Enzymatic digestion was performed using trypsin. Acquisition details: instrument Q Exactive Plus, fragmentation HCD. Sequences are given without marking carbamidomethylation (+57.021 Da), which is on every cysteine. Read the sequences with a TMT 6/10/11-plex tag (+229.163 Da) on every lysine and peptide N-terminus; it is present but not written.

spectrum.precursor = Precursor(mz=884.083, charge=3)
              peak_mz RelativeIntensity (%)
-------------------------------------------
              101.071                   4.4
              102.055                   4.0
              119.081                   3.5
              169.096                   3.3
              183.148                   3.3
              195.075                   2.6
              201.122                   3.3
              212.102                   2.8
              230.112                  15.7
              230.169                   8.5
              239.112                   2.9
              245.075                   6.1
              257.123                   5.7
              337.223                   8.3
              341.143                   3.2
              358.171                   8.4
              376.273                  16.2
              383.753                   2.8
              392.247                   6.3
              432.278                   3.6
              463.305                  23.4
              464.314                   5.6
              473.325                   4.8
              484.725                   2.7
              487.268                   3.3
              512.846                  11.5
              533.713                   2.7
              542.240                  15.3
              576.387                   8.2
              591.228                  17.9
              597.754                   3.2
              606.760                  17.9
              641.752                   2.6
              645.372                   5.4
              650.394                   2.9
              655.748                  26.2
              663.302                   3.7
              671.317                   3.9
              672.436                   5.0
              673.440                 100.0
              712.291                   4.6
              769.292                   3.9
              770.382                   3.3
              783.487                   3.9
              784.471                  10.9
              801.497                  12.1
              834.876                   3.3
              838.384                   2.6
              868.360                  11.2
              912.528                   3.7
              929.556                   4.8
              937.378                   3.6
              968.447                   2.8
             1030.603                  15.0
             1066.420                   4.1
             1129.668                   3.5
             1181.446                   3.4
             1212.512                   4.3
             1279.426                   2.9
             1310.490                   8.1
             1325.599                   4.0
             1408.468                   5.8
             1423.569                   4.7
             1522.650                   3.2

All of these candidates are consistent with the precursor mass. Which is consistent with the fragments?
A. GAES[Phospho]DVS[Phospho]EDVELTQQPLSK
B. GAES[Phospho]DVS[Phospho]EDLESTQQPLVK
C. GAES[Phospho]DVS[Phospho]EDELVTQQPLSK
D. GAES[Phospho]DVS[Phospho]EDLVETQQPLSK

C, that is, GAES[Phospho]DVS[Phospho]EDELVTQQPLSK.

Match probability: 0.99
Labelled peaks: imm Q (101.071); imm E (102.055); internal VT (201.122); internal TQ-H2O (212.102); internal TQ (230.112); tag ion (230.169); internal ED (245.075); internal QQ (257.123); y4++ (337.223); internal TQQ (358.171); y1+ (376.273); y5-H2O++ (392.247); y2+ (463.305); b3+ (487.268); y3+ (576.387); b5-H3PO4+ (671.317); y4+ (673.440); b5+ (769.292); b6-H3PO4+ (770.382); y5-H2O+ (783.487); y5-NH3+ (784.471); y5+ (801.497); b6+ (868.360); y6-NH3+ (912.528); y6+ (929.556); b7-H3PO4+ (937.378); y7+ (1030.603); b8-H3PO4+ (1066.420); y8+ (1129.668); b9-H3PO4+ (1181.446); b9+ (1279.426); b10-H3PO4+ (1310.490); b10+ (1408.468); b11-H3PO4+ (1423.569); b12-H3PO4+ (1522.650)